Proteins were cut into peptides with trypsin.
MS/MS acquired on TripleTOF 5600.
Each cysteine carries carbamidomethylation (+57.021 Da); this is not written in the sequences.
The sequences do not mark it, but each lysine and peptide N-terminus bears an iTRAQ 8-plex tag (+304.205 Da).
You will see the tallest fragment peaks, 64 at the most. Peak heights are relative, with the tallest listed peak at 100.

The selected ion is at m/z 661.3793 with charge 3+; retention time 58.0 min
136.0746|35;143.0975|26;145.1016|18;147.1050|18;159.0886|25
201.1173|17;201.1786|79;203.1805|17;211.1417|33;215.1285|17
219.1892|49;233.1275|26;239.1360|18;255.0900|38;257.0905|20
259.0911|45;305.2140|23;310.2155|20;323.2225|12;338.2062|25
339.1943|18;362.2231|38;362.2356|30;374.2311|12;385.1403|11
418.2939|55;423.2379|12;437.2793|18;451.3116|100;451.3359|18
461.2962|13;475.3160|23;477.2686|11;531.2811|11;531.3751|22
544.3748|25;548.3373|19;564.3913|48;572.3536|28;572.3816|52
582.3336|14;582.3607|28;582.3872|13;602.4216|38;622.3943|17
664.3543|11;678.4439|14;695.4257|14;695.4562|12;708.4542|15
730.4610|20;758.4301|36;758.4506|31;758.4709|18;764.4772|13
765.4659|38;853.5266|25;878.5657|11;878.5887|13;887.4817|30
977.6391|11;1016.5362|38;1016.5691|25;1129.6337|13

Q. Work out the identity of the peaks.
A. 451.31 [y_1 +K]; 582.36 [y_2 +M]; 695.46 [y_3 +L]; 853.53 [y_5 +SA]; 362.24 [b_1 +G]; 572.38 [b_3 +PL]; 758.45 [b_4 +W]; 887.48 [b_5 +E]; 1016.54 [b_6 +E]; 1129.63 [b_7 +I]; 544.37 [a_3]; 730.46 [a_4]; 305.21 [cleaved tag]

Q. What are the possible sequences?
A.
- GPLWEEISALMK [high, 99%]